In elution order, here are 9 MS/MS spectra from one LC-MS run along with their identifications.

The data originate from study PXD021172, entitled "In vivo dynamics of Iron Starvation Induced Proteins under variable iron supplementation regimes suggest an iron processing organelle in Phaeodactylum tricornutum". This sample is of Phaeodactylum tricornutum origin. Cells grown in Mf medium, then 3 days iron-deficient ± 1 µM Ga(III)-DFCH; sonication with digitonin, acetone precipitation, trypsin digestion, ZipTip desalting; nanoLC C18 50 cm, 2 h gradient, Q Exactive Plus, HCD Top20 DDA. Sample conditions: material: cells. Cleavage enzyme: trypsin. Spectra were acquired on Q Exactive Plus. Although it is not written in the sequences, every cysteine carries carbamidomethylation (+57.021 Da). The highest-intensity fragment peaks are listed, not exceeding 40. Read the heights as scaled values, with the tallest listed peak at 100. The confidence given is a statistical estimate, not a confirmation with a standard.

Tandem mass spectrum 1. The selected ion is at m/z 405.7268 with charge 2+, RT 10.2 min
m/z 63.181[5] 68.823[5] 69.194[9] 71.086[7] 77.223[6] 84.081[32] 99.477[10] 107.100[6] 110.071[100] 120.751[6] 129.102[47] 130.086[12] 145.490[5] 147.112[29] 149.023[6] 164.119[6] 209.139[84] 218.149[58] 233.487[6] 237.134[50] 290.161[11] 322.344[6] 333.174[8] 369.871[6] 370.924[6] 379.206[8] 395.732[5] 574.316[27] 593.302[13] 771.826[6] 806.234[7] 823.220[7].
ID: HVAAVDAK, probability 0.99
Elemental formula: C35H59N11O11 | Monoisotopic mass: 809.4396 Da | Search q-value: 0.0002
Interpreted peaks:
ion	m/z
K-NH3 immonium	84.081
H immonium	110.071
y1-H2O	129.102
y1-NH3	130.086
y1	147.112
a2	209.139
y2	218.149
b2	237.134
b3-H2O	290.161
y3	333.174
b4	379.206
y6	574.316
b6	593.302

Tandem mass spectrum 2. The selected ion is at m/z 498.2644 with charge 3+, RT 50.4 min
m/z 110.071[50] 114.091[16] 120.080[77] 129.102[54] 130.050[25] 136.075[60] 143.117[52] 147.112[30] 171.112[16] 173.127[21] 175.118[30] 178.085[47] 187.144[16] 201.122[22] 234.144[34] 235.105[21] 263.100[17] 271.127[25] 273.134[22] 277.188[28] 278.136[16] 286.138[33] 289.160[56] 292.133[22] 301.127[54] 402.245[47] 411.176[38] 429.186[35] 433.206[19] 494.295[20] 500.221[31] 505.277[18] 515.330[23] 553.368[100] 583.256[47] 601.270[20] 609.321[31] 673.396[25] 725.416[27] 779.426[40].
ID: HYQATIGIDFLSK, probability 0.99
Elemental formula: C69H105N17O20 | Monoisotopic mass: 1491.7722 Da | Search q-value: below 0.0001
Interpreted peaks:
ion	m/z
H immonium	110.071
F immonium	120.080
y1-H2O	129.102
Y immonium	136.075
internal IG-CO	143.117
y1	147.112
internal IG	171.112
internal LS-CO	173.127
internal LS	201.122
y2	234.144
internal DF-CO	235.105
internal DF	263.100
a2	273.134
internal GID	286.138
b5-H2O^2+	292.133
b2	301.127
b3-H2O	411.176
b3	429.186
internal GIDF	433.206
y4	494.295
b4	500.221
b5-H2O	583.256
b5	601.270
y5	609.321
y7	779.426

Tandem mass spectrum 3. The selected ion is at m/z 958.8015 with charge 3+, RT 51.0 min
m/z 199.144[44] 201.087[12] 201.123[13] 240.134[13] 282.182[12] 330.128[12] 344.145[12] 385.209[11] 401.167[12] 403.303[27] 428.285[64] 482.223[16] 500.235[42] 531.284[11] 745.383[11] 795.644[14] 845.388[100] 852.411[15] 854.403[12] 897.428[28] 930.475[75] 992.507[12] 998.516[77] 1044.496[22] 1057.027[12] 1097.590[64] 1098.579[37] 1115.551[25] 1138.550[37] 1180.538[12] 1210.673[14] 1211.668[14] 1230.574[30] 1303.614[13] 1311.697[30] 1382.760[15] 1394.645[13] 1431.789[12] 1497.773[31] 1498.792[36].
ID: VGLDDVYEGNSEVDATIVSTEYDKKK, probability 0.90
Elemental formula: C124H196N30O48 | Monoisotopic mass: 2873.3818 Da | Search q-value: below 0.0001
Interpreted peaks:
ion	m/z
internal DDV	330.128
internal LDD	344.145
b4	385.209
internal GLDD	401.167
y3	403.303
b5-H2O	482.223
b5	500.235
y18^2+	992.507
y8	998.516
y19^2+	1057.027
y9	1097.590
y20^2+	1138.550
y10	1210.673
y10 isotope	1211.668
y11	1311.697
y12	1382.760
y13	1497.773

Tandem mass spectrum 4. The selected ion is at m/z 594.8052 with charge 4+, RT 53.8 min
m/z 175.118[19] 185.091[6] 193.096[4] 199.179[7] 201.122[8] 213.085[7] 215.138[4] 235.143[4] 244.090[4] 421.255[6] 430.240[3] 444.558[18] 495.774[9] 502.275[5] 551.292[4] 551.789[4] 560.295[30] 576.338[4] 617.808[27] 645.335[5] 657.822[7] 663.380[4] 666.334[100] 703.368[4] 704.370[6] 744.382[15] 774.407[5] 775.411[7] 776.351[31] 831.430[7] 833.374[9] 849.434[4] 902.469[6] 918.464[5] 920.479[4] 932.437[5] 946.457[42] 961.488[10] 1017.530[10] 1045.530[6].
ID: FDREIDIGVPDENGRLEVFR, probability 0.99
Elemental formula: C104H162N30O34 | Monoisotopic mass: 2375.1870 Da | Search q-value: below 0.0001
Interpreted peaks:
ion	m/z
y1	175.118
internal PD-CO	185.091
internal PD	213.085
internal EN	244.090
y3	421.255
y7-NH3^2+	430.240
y11^3+	444.558
y8^2+	495.774
y9-H2O^2+	551.292
y9-H2O^2+ isotope	551.789
y9^2+	560.295
y10^2+	617.808
y11-NH3^2+	657.822
y5	663.380
y11^2+	666.334
y13^2+	744.382
b6	776.351
y15-H2O^2+	849.434
a8	918.464
b8	946.457
a9	1017.530
b9	1045.530

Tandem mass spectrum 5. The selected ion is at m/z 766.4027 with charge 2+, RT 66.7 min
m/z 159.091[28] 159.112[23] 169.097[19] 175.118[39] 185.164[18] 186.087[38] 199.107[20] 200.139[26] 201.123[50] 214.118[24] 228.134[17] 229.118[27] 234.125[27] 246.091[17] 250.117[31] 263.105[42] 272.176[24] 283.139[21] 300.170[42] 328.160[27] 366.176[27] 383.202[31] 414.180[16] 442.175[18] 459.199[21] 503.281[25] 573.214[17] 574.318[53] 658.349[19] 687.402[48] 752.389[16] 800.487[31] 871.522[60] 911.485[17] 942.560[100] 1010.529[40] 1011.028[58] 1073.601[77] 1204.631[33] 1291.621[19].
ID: AAANMMAALLAQEVK, probability 0.99
Elemental formula: C65H114N18O20S2 | Monoisotopic mass: 1530.7898 Da | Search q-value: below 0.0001
Interpreted peaks:
ion	m/z
internal AN	186.087
internal EV-CO	201.123
b3	214.118
internal EV	229.118
internal NM	246.091
b4	328.160
b5-NH3	442.175
b5	459.199
y4	503.281
b6-NH3	573.214
y5	574.318
y6	687.402
y7	800.487
y8	871.522
y9	942.560
y10	1073.601
y11	1204.631

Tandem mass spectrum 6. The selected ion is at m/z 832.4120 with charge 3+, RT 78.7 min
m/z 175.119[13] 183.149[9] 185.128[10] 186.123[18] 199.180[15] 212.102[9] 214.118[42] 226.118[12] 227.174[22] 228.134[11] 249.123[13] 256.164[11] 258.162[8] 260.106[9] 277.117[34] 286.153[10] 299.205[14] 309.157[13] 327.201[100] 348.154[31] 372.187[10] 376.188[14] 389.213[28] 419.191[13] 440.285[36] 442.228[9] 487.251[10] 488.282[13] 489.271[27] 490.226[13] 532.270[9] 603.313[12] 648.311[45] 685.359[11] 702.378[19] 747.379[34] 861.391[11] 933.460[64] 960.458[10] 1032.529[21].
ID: FEALAAPGATFGSGWVWVCVNQK, probability 0.90
Elemental formula: C116H167N29O31S | Monoisotopic mass: 2494.2104 Da | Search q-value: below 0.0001
Interpreted peaks:
ion	m/z
internal APG	226.118
a2	249.123
internal ALA	256.164
b2	277.117
internal ALAA	327.201
b3	348.154
y3-NH3	372.187
y3	389.213
y4	488.282
b5	532.270
b6	603.313
y5	648.311
y6	747.379
y7	933.460
y8	1032.529

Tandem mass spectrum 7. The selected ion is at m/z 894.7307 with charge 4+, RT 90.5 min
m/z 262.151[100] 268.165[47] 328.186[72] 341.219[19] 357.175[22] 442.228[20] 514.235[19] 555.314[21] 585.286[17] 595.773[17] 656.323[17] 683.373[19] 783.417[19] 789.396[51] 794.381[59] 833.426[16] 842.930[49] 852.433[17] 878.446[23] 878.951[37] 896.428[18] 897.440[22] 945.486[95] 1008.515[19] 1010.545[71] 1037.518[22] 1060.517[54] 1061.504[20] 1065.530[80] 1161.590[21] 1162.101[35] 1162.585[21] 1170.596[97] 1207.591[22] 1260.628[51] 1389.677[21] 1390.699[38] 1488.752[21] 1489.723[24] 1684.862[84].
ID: DLVLQDVNILLPLGTTDAPVVESIDGVFKHDSR, probability 0.90
Elemental formula: C159H259N41O52 | Monoisotopic mass: 3574.8883 Da | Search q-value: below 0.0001
Interpreted peaks:
ion	m/z
y2	262.151
internal PLG	268.165
b3	328.186
internal VLQ	341.219
internal LQD	357.175
internal DVNI	442.228
y4	514.235
internal PLGTTD	585.286
b7	783.417
y6	789.396
y15^2+	842.930
y16^2+	878.446
y16^2+ isotope	878.951
y8	945.486
b9	1010.545
y9	1060.517
y20^2+	1065.530
y22-H2O^2+	1161.590
y22-NH3^2+	1162.101
y22^2+	1170.596
y11	1260.628
y12	1389.677
y13	1488.752
y15	1684.862

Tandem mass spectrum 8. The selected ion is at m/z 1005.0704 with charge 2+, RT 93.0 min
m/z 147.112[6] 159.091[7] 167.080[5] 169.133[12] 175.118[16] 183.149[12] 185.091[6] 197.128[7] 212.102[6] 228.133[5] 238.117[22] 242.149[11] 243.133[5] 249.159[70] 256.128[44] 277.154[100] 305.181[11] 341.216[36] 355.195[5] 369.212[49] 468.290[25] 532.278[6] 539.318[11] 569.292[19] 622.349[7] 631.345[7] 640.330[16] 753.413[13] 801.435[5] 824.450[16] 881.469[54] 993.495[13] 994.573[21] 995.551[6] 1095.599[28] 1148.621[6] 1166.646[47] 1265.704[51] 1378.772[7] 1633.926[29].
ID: IYVPSAIVATLGALATYGTK, probability 0.99
Elemental formula: C94H153N21O27 | Monoisotopic mass: 2008.1245 Da | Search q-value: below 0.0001
Interpreted peaks:
ion	m/z
y1	147.112
internal PS-H2O	167.080
internal VP-CO	169.133
internal PS	185.091
internal VP	197.128
internal PSA-H2O	238.117
internal LGA	242.149
a2	249.159
internal PSA	256.128
b2	277.154
y3	305.181
internal VPSA	355.195
internal PSAI	369.212
internal PSAIVA	539.318
y5	569.292
b6	631.345
y6	640.330
y7	753.413
y8	824.450
y9	881.469
y11	1095.599
y12-H2O	1148.621
y12	1166.646
y13	1265.704
y17	1633.926

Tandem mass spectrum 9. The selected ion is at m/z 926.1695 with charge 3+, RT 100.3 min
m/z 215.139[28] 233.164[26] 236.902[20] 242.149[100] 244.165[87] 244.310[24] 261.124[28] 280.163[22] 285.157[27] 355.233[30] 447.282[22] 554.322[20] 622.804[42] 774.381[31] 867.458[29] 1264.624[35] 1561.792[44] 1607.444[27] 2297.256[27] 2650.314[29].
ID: IQLISTTVLM(ox)VPSIYYAAEYFLPK, probability 0.90
Elemental formula: C133H206N26O36S | Monoisotopic mass: 2775.4809 Da | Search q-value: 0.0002
Interpreted peaks:
ion	m/z
b2	242.149
y2	244.165
internal LM(ox)	261.124
b3	355.233
y7	867.458
y10	1264.624
y13	1561.792